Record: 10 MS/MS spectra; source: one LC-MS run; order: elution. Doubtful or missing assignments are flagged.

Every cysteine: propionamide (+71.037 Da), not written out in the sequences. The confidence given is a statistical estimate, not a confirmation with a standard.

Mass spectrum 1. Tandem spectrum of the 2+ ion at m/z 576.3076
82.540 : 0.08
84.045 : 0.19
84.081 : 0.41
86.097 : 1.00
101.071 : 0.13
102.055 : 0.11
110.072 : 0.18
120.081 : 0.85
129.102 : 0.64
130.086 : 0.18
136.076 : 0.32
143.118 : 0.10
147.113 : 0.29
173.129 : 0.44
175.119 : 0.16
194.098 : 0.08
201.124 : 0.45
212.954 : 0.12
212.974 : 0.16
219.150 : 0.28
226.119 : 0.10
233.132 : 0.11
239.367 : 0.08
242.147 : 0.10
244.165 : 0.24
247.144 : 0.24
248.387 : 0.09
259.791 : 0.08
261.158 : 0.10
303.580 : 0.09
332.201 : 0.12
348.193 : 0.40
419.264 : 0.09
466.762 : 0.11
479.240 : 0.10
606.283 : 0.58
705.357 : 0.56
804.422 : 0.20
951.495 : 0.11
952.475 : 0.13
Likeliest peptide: SIFVVGSGGSGGK
Match probability: 0.99
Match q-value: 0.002 | Cleavage: one end was not made by the enzyme | Order not shown by the fragments: S1-I2, G6-G9
Ions assigned: Imm-K-17 84.081, Imm-L/I 86.097, Imm-F 120.081, y(1)-18 129.102, y(1)-17 130.086, y(1) 147.113, a(2) 173.129, b(2) 201.124, int. FV-28 219.150, int. FV 247.144, y(3) 261.158, b(3) 348.193, y(8) 606.283, y(9) 705.357, b(9) 804.422, y(11) 951.495

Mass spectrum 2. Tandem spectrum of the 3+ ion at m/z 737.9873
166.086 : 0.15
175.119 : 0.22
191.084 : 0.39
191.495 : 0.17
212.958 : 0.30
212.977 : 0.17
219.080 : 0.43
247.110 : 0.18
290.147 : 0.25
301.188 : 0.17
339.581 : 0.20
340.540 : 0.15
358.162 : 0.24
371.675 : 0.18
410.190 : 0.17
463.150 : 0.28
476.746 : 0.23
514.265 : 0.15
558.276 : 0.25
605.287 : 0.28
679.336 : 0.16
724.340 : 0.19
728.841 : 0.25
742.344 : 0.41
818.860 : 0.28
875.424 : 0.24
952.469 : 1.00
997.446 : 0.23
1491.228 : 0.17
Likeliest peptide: M(ox)ADELYDQDYPIHSVEDR
Match probability: 0.99
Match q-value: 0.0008 | Cleavage: one end was not made by the enzyme | Order not shown by the fragments: M1-A2, D3-E4, Y6-D9, P11-I12, S14-E16
Ions assigned: y(1) 175.119, a(2) 191.084, b(2) 219.080, y(2) 290.147, int. DEL 358.162, y(6)(2+) 371.675, b(4) 463.150, y(8)(2+) 476.746, y(9)(2+) 558.276, y(5) 605.287, y(6)-18 724.340, y(6) 742.344, y(13)(2+) 818.860, y(14)(2+) 875.424, y(8) 952.469, y(16)(2+) 997.446

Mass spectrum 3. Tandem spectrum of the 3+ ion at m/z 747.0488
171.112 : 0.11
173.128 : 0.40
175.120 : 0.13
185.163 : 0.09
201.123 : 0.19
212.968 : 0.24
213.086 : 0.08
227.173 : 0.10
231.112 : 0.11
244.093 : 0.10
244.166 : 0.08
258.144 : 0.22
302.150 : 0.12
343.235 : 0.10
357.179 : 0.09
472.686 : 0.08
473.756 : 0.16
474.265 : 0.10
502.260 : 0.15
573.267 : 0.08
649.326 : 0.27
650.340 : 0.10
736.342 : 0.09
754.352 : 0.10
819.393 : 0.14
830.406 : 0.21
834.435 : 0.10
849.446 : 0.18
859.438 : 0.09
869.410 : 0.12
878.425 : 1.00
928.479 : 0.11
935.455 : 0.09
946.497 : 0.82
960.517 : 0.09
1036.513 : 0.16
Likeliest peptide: FTALSSESIENLPTVFGSNPK isolated at M+1
Match probability: 0.90
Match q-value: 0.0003 | Organism: Bos taurus | Order not shown by the fragments: F1-E7, S8-L12, T14-V15, G17-N19, P20-K21
Ions assigned: b(2)-18 231.112, y(2) 244.166, b(3)-18 302.150, int. IEN 357.179, y(9)(2+) 473.756, y(5) 502.260, y(6) 649.326, b(7) 736.342, y(8) 849.446, y(9)-18 928.479, y(9) 946.497

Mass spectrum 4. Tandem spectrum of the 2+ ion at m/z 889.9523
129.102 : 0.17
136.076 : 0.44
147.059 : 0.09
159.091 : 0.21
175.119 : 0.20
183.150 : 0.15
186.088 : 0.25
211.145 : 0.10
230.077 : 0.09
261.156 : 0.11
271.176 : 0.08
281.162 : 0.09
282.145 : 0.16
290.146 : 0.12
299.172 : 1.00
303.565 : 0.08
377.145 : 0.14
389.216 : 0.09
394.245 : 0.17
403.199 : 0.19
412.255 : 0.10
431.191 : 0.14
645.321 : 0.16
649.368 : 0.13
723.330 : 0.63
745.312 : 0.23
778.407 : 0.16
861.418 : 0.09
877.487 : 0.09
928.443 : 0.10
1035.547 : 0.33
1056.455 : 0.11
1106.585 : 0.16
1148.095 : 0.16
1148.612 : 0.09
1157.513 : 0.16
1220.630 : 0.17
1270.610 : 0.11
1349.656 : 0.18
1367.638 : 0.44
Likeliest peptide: QGLLPLTFADP(ox)ADYNK
Match probability: 0.70
Ions assigned: y(1)-18 129.102, Imm-Y 136.076, int. LP-28 183.150, b(2) 186.088, int. LP 211.145, y(2) 261.156, a(3) 271.176, b(3)-18 281.162, b(3)-17 282.145, b(3) 299.172, b(4)-18 394.245, b(4) 412.255, int. PLTFAD 645.321, y(6) 723.330, y(9) 1056.455, y(10) 1157.513, y(11) 1270.610, y(12) 1367.638

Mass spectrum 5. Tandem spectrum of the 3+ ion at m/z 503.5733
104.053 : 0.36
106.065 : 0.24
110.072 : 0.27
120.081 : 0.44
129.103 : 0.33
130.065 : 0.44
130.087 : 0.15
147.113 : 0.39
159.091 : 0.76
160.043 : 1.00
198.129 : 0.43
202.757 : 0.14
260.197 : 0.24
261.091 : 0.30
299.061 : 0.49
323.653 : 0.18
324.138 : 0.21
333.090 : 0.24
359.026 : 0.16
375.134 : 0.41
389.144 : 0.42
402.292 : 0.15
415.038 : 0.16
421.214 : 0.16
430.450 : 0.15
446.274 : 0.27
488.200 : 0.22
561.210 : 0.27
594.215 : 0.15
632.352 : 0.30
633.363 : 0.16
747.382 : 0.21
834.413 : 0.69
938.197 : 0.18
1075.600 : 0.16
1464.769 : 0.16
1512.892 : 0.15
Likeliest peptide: MENWLSDWWLK isolated at M+1
Match probability: 0.99
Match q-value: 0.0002 | Organism: Bos taurus | Order not shown by the fragments: M1-E2
Ions assigned: Imm-M 104.053, y(1)-18 129.103, y(1)-17 130.087, y(1) 147.113, Imm-W 159.091, y(2) 260.197, b(2) 261.091, b(3) 375.134, int. SDW 389.144, y(3) 446.274, b(4) 561.210, y(4) 632.352, y(5) 747.382, y(6) 834.413

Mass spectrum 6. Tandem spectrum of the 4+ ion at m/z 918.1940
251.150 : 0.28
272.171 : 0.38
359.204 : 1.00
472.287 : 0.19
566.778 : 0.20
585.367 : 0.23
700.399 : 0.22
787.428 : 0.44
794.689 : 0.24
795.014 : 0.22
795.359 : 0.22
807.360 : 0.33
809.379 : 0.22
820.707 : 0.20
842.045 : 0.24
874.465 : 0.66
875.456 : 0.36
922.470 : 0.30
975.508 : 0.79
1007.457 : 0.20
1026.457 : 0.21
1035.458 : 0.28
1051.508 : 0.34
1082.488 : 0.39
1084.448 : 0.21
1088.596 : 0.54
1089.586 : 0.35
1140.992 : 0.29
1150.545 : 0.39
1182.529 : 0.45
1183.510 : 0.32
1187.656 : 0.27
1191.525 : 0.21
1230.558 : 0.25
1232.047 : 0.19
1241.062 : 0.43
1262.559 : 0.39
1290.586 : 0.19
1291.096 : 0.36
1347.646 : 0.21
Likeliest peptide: IHTQEEALEVM(ox)DMLHSMGPDTVVITSSDLLSPR isolated at M+2
Match probability: 0.45
Other possibilities: IHTQEEALEVMDMLHSM(ox)GPDTVVITSSDLLSPR isolated at M+2 (0.25); IHTQEEALEVMDM(ox)LHSMGPDTVVITSSDLLSPR isolated at M+2 (0.25)
Positional isomers that this scan does not fully resolve.
Organism: Bos taurus
Ions assigned, assuming the first: b(2) 251.150, y(2) 272.171, y(3) 359.204, y(4) 472.287, b(10)-18(2+) 566.778, y(5) 585.367, y(6) 700.399, y(7) 787.428, b(21)(3+) 794.689, b(7) 809.379, y(8) 874.465, b(8) 922.470, y(9) 975.508, b(18)-17(2+) 1026.457, b(9) 1051.508, y(10) 1088.596, b(20)(2+) 1140.992, b(21)-18(2+) 1182.529, y(11) 1187.656, b(21)(2+) 1191.525, b(22)-18(2+) 1232.047, b(22)(2+) 1241.062, b(23)(2+) 1290.586, b(23)(2+) iso1 1291.096

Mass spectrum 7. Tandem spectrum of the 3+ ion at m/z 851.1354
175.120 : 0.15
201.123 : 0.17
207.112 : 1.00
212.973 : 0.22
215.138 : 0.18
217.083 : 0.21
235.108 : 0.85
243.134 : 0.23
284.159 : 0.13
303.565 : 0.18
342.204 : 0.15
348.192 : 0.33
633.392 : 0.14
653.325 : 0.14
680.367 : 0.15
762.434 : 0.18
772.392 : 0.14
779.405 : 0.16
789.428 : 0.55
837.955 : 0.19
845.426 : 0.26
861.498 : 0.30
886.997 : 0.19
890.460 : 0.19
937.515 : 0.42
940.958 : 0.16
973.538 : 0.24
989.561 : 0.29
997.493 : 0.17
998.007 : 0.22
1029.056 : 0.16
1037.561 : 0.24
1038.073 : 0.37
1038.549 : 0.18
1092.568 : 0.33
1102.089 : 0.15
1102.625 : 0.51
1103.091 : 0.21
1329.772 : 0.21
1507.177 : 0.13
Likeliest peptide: SFLESLTVNTENLLQVETTGKVK isolated at M+1
Match probability: 0.90
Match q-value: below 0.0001 | Organism: Bos taurus | Order not shown by the fragments: S1-F2, S5-L6, V8-T10, N12-L14, T18-K23
Ions assigned: int. SL 201.123, a(2) 207.112, int. LT 215.138, int. ES 217.083, b(2) 235.108, int. LE 243.134, b(3) 348.192, y(6) 633.392, y(7) 762.434, y(8) 861.498, y(16)(2+) 886.997, y(17)(2+) 937.515, y(9) 989.561, y(19)-17(2+) 1029.056, y(19)(2+) 1037.561, b(10) 1092.568, y(20)(2+) 1102.089, y(12) 1329.772

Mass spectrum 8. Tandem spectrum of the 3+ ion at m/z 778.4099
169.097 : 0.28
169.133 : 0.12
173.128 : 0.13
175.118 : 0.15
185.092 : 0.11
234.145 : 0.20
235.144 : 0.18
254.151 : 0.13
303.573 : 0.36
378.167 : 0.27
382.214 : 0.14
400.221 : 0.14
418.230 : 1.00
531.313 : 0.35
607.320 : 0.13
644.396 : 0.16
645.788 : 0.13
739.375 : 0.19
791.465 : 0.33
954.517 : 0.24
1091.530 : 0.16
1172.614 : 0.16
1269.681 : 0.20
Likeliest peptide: VYDLSVDALSPAFYFLLPSSK isolated at M+1
Match probability: 0.90
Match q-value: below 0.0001 | Organism: Bos taurus | Order not shown by the fragments: V1-D3, L4-S10, A12-F13, P18-S19, S20-K21
Ions assigned: int. PA 169.097, int. SP 185.092, y(2) 234.145, a(2) 235.144, b(3) 378.167, y(4)-18 400.221, y(4) 418.230, y(5) 531.313, y(6) 644.396, int. PAFYFL 739.375, y(7) 791.465, y(8) 954.517, y(10) 1172.614, y(11) 1269.681

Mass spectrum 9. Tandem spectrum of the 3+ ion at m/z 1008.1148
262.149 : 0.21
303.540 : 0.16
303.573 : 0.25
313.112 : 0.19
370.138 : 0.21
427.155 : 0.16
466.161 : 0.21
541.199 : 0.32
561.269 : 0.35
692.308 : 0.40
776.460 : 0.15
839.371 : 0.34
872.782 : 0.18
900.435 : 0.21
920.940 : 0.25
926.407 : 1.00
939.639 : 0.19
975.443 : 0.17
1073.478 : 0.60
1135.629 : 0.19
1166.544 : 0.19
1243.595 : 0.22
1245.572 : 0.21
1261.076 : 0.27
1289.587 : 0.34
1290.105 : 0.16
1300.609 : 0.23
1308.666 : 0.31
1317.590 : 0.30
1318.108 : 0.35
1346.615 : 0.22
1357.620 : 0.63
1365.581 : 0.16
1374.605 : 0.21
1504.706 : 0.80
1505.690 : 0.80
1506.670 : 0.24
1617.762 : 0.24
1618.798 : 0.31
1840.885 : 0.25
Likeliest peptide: EGSGGGGGMDDIFSHIFGGGLFSFMGNQSR isolated at M+1
Match probability: 0.90
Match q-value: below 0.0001 | Organism: Bos taurus | Order not shown by the fragments: E1-S3, G6-M9, D10-H15, G20-L21, G26-Q28, S29-R30
Ions assigned: y(2) 262.149, b(4)-18 313.112, b(5)-18 370.138, b(6)-18 427.155, b(8)-18 541.199, y(5) 561.269, y(6) 692.308, y(7) 839.371, y(8) 926.407, y(9) 1073.478, y(21)(2+) 1166.544, y(11) 1243.595, y(12) 1300.609, y(25)(2+) 1317.590, y(13) 1357.620, y(27)(2+) 1374.605, y(14) 1504.706, y(15) 1617.762

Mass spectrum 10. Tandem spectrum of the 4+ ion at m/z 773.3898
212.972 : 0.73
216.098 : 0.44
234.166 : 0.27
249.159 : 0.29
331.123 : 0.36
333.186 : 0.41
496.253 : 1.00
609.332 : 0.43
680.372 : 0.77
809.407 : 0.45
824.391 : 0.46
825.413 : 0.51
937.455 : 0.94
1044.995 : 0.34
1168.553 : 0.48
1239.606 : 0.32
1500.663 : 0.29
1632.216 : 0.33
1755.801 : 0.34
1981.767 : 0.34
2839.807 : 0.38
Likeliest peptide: SQDPLPWPMLAATLETVATEGAEALYTGR isolated at M+2
Match probability: 0.90
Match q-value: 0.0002 | Organism: Bos taurus | Order not shown by the fragments: S1-Q2, P4-W7, P8-E20, G21-A22, T27-R29
Ions assigned: b(2) 216.098, b(3) 331.123, y(3) 333.186, y(4) 496.253, y(5) 609.332, y(6) 680.372, y(7) 809.407, b(7) 824.391, y(9) 937.455

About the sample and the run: The specimen is from Bos taurus. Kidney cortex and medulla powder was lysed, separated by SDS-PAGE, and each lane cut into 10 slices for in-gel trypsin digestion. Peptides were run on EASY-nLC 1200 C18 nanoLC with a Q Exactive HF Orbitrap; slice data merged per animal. Experimental condition: strain: German Holstein; material: kidney cortex and medulla; medium: total mixed ration, 15% crude protein. The proteins were cleaved with trypsin. The data come from Q Exactive HF.